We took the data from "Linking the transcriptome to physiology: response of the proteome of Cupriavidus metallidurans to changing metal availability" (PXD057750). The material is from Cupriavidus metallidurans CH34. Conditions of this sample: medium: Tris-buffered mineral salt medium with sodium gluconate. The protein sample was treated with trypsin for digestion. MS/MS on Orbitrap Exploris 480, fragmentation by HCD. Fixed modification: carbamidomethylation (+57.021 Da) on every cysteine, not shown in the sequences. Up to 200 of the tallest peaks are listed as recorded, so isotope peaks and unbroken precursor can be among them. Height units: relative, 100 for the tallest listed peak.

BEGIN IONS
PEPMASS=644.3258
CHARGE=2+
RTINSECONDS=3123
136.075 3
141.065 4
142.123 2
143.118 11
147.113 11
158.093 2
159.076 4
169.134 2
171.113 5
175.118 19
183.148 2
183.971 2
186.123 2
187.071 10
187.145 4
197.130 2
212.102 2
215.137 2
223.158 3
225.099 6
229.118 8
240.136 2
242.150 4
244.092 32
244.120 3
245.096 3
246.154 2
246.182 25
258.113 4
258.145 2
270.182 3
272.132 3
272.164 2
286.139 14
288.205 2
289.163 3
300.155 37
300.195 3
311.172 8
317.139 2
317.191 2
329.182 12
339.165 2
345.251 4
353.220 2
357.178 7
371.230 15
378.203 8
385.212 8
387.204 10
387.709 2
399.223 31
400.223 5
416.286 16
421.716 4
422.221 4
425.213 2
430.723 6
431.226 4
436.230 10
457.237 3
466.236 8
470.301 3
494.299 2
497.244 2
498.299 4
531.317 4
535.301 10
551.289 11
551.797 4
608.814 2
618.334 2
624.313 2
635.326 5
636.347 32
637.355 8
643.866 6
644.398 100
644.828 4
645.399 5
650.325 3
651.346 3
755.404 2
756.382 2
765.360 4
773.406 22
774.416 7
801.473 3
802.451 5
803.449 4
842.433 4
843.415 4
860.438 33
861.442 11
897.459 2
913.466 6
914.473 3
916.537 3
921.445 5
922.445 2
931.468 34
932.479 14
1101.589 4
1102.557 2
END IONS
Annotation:
y1 +R	175.118
y2 +N	289.163
y3 +F	436.230
y4 +V	535.301
y5 +T	636.347
y6 +H	773.406
y6(2+)	387.204
y7 +S	860.438
y7(2+)	430.723
y8 +A	931.468
y8(2+)	466.236
y10 +GL	1101.589
y10(2+)	551.289
y11(2+) +D	608.814
b2 +AD	187.071
b3 +G	244.092
b4 +L	357.178
y1-NH3	158.093
y2-NH3	272.132
y5-H2O	618.334
y6-H2O	755.404
y6-NH3	756.382
y6-H2O(2+)	378.203
y7-H2O	842.433
y7-NH3	843.415
y7-H2O(2+)	421.716
y8-H2O	913.466
y8-H2O(2+)	457.237
b4-H2O	339.165
b6-H2O	497.244
a2	159.076
a4	329.182
precursor-H2O(2+)	635.326
int GL-CO	143.118
int GL	171.113
int SH	225.099
int GLA	242.150
int DGL	286.139
int SHTV	425.213
b3 M+1	245.096
y6(2+) M+1	387.709
y7-H2O(2+) M+1	422.221
y7(2+) M+1	431.226
y5 M+1	637.355
y6 M+1	774.416
y7 M+1	861.442
y8-H2O M+1	914.473
y8 M+1	932.479
Peptide call: ADGLASHTVFNR
Conf.: 0.99
Close rivals: none
Elemental formula: C55H86N18O18
Calculated mass: 1286.6367 Da
Precursor mass error: +0.2 ppm
Intensity explained: 51%
Backbone bonds with an ion: 11 of 11
Measured neutral mass: 1286.637 Da
Cleavage: one end was not made by the enzyme
Residues the ladder does not order: none